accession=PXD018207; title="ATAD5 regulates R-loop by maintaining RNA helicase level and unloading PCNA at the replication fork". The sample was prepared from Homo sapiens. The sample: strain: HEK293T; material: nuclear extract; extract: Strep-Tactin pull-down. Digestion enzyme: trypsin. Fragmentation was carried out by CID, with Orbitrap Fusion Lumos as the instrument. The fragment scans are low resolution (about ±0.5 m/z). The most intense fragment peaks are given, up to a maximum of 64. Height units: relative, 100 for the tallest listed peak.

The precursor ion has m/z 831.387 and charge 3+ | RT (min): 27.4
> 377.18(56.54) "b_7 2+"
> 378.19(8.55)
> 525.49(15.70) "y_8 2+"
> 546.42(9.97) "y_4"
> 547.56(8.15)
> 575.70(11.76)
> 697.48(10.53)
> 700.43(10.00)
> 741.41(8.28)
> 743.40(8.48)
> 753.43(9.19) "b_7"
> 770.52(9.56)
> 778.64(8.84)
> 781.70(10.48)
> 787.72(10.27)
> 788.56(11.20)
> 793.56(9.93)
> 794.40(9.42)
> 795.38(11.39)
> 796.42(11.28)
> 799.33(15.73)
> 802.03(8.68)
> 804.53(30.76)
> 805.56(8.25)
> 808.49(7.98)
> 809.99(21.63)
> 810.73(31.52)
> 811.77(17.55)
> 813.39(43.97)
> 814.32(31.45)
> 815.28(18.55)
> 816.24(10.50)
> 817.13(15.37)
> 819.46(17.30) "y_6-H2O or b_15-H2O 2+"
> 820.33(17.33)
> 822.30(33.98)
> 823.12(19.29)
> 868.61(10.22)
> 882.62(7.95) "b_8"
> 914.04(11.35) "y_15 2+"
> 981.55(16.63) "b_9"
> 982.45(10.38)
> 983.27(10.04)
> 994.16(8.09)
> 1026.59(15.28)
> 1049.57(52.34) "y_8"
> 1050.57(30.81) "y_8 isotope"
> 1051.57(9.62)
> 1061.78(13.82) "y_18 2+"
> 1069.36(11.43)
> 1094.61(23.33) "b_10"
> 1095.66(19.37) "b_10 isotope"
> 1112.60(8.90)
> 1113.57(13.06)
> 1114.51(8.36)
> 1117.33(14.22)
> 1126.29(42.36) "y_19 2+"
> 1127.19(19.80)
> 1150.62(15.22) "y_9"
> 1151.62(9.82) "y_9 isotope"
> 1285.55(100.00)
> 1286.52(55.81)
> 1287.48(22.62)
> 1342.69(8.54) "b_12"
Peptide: IQEASHSQ[Deamidated]VLTM[Oxidation]TPDYQSHFR, 98%
Modifications: deamidation on Q8 and oxidation on M12; Chemical formula: C107H162N30O37S; Theoretical neutral mass: 2491.1438 Da; Bonds covered: 10 of 20; Order taken from the database: I1-Q2, A4-H6, T11-M12, P14-Q17, S18-R21